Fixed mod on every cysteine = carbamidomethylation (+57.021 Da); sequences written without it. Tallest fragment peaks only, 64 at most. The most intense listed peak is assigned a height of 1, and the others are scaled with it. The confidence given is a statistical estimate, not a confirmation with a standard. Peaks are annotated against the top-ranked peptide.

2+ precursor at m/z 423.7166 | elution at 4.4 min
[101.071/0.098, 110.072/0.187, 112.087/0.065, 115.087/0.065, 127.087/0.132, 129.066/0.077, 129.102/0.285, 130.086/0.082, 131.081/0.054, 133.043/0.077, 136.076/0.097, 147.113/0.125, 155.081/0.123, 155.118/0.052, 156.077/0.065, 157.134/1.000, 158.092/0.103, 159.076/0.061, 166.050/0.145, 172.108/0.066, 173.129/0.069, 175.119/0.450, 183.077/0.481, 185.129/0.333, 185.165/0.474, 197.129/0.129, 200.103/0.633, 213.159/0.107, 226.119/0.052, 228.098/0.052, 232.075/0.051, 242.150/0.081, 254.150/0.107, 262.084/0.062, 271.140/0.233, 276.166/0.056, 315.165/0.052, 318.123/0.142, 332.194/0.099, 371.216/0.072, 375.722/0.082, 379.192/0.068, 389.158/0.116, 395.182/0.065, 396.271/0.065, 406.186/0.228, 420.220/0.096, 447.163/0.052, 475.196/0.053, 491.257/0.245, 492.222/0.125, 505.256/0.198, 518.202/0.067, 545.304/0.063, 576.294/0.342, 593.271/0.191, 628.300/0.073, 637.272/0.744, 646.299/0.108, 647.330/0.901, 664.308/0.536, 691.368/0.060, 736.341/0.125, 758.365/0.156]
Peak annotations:
* 647.33 = y6
* 200.10 = b2
* 183.08 = b2-NH3
* 175.12 = y1
* 576.29 = y5
* 271.14 = b3
* 406.19 = y3
* 505.26 = y4
* 758.37 = y7-NH3
* 318.12 = y2-NH3
* 389.16 = y3-NH3
* 158.09 = y1-NH3
* 101.07 = Imm-Q
* 242.15 = int(AAV)
* 133.04 = Imm-C(cam)
* 172.11 = a2
* 112.09 = Imm-R-NH3
Candidates, best first:
- AQAAVACR 0.99
Modifications: only the fixed ones; Chemical formula: C33H59N13O11S; Calculated mass: 845.4178 Da; Precursor mass error: +1.0 ppm; Intensity explained: 38%; Protein match: Uncharacterized protein (CHLRE_12g546600v5, A8IYA1); Residues: 266-273; Species: Chlamydomonas reinhardtii

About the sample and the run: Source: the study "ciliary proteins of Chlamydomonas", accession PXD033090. The biological source of the sample is Chlamydomonas reinhardtii. Sample conditions: strain: 21gr (CC-1690, mt+); genotype: wild type; material: cilia. Proteins were proteolysed with trypsin. Instrument used: Q Exactive HF. Fragmentation used: HCD.